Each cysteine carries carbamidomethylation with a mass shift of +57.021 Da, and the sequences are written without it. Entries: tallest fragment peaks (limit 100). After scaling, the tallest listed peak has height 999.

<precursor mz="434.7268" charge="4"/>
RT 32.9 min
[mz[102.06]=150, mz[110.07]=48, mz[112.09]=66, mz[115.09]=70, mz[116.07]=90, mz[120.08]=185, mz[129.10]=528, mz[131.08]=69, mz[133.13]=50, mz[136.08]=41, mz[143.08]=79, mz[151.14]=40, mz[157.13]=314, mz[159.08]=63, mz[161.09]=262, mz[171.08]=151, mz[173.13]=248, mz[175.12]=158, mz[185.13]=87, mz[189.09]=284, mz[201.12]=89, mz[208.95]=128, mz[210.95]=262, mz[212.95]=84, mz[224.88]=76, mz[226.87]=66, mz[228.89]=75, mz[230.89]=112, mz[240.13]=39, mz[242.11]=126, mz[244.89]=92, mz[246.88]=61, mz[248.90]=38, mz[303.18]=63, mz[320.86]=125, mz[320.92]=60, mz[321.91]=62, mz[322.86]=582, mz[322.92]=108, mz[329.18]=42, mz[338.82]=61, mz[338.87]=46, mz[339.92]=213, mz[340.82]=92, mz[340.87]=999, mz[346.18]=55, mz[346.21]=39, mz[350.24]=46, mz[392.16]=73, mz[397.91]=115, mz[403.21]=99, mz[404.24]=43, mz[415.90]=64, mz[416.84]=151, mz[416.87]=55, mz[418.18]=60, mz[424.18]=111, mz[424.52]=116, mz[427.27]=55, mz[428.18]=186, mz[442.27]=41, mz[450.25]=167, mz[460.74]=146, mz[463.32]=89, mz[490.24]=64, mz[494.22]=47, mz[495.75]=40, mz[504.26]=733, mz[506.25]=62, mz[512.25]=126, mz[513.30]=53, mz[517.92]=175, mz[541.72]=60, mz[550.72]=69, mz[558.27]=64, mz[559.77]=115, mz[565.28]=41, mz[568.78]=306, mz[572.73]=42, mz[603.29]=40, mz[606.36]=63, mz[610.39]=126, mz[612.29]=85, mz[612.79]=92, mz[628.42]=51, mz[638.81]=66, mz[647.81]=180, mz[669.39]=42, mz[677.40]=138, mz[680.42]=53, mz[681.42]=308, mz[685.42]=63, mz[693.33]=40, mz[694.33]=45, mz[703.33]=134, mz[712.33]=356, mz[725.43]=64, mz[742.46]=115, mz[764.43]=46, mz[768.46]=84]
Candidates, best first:
1. ALKEASESARQDFQR (confidence 0.99)
Modifications: none | Chemical formula: C72H118N24O26 | Theoretical neutral mass: 1734.8649 Da | Error: +7.6 ppm | Share of listed intensity explained: 31% | Cleavages seen: 12 of 14 | Source protein: High affinity nerve growth factor receptor (NTRK1, P04629) | Protein positions: 545-559 | Organism: Homo sapiens | Precursor neutral mass: 1734.878 Da
Ion assignments:
- 175.12: y1
- 303.18: y2
- 450.25: y3
- 565.28: y4
- 693.33: y5
- 460.74: y7++
- 504.26: y8++
- 568.78: y9++
- 612.29: y10++
- 647.81: y11++
- 712.33: y12++
- 517.92: y13+++
- 185.13: b2
- 442.27: b4
- 513.30: b5
- 495.75: y8-NH3++
- 559.77: y9-H2O++
- 603.29: y10-H2O++
- 638.81: y11-H2O++
- 703.33: y12-H2O++
- 157.13: a2
- 329.18: internal KEA
- 102.06: E immonium
- 112.09: R-NH3 immonium
- 120.08: F immonium
- 612.79: y10++ iso1

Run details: The sample under study is from Homo sapiens. Sample conditions: strain: SH-SY5Y; material: cells; genotype: tetracycline-inducible TrkA expression, induced; treatment: NGF, unstimulated control (SILAC mix); method: Q Exactive, triple SILAC labelling; extract: TrkA interactome pull-down; silac time points: 0, 5, 10 min. Proteins were digested with trypsin. These are HCD spectra.